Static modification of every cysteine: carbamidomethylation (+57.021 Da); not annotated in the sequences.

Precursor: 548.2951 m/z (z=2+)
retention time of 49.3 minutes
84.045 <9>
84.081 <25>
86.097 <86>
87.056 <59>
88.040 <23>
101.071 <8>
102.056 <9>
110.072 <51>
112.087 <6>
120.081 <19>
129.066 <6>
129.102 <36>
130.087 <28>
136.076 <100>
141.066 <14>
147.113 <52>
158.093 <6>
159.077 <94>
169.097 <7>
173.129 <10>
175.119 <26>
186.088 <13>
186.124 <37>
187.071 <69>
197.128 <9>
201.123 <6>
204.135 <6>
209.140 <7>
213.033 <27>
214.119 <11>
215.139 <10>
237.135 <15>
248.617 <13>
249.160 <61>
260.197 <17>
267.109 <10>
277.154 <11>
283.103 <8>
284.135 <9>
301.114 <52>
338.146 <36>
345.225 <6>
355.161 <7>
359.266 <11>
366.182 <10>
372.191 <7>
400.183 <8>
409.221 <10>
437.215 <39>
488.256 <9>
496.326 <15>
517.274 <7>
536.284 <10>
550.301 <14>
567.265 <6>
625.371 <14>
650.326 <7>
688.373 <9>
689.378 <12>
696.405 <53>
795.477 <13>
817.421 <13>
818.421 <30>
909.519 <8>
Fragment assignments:
- y_1+ +K, 147.11
- y_2+ +L, 260.20
- y_3+ +V, 359.27
- y_4+ +H, 496.33
- y_5+ +E, 625.37
- y_6+ +A, 696.41
- y_7+ +V, 795.48
- y_8+ +N, 909.52
- b_2+ +DA, 187.07
- b_3+ +N, 301.11
- b_4+ +V, 400.18
- y_1-H2O+, 129.10
- y_1-NH3+, 130.09
- b_3-H2O+, 283.10
- a_1+, 88.04
- a_2+, 159.08
- a_4+, 372.19
- internal AN-CO, 158.09
- internal AN, 186.09
- internal NV-CO, 186.12
- internal HV-CO, 209.14
- internal NV, 214.12
- internal HV, 237.14
- internal EH, 267.11
- internal AEH, 338.15
- internal VAEH, 437.22
- imm(E-H2O), 84.05
- imm(K-NH3), 84.08
- imm(L/I), 86.10
- imm(N), 87.06
- imm(E), 102.06
- imm(H), 110.07
Leading candidate: DANVAEHVLK, probability 0.99
Mods: none | Elemental formula: C47H78N14O16 | Share of listed intensity explained: 65% | Backbone bonds with an ion: 8 of 9 | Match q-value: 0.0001 | Source protein: DNA replication licensing factor MCM3 (mcm-3, Q9XVR7) | Protein positions: 497-506 | Species: Caenorhabditis elegans | Precursor neutral mass: 1094.576 Da | Residues whose order the peaks leave open: D1-A2

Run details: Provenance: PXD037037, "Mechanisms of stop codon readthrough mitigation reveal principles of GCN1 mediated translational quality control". Organisms in this study: Caenorhabditis elegans and Homo sapiens. Proteins were proteolysed with trypsin. Spectra were recorded on Q Exactive HF using HCD fragmentation.